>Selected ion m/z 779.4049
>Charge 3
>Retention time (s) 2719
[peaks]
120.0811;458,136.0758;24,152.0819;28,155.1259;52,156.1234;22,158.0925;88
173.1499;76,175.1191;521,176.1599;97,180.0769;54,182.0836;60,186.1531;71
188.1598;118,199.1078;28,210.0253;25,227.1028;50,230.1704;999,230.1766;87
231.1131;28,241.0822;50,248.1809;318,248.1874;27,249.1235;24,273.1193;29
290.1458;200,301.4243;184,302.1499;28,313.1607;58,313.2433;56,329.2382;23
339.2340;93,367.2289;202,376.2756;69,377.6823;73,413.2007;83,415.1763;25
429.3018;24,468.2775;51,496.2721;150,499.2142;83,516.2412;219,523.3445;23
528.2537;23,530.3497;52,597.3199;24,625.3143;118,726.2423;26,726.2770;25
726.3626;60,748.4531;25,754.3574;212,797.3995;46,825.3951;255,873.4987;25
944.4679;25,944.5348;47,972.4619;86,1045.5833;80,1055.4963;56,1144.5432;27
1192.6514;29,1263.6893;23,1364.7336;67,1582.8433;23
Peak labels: 120.08: imm. F; 158.09: y1-17; 175.12: y1; 199.11: int. PE-28; 227.10: int. PE; 230.17: whole tag; 231.11: int. FT-18; 249.12: int. FT; 273.12: y2-17; 290.15: y2; 313.16: b3^2+; 339.23: a1; 367.23: b1; 377.68: b4^2+; 413.20: b5^2+; 429.30: int. AK(tmt); 468.28: a2; 496.27: b2; 499.21: y4-17; 516.24: y4; 528.25: b7-18^2+; 530.35: int. TAK(tmt); 597.32: a3; 625.31: b3; 726.36: a4; 754.36: b4; 797.40: a5; 825.40: b5; 873.50: y5; 944.47: a6; 944.53: y6; 972.46: b6; 1045.58: y7; 1055.50: b7-18; 1144.54: b8; 1192.65: y8; 1263.69: y9; 1364.73: y10; 1582.84: y12
Likeliest peptide: (tmt)-HEEEAFTAFTAK(tmt)PEDR
Confidence: firm, 99%
Calculated monoisotopic mass: 2335.1850 Da; Precursor mass error: +3.4 ppm; Matched intensity: 75%; Bonds covered: 14 of 15; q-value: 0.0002; Protein's organism: Mus musculus

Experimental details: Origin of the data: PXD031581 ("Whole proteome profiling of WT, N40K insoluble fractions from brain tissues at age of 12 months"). The biological source of the sample is Mus musculus. Sample details: run type: fraction series; material: hippocampus; time: 12 months of age; extract: RIPA-insoluble fraction (8 M urea, 2% SDS); tmt mix: wild type and N40K transgenic; fraction: 33. Peptides were produced with trypsin as the protease. Acquired on Q Exactive HF with HCD.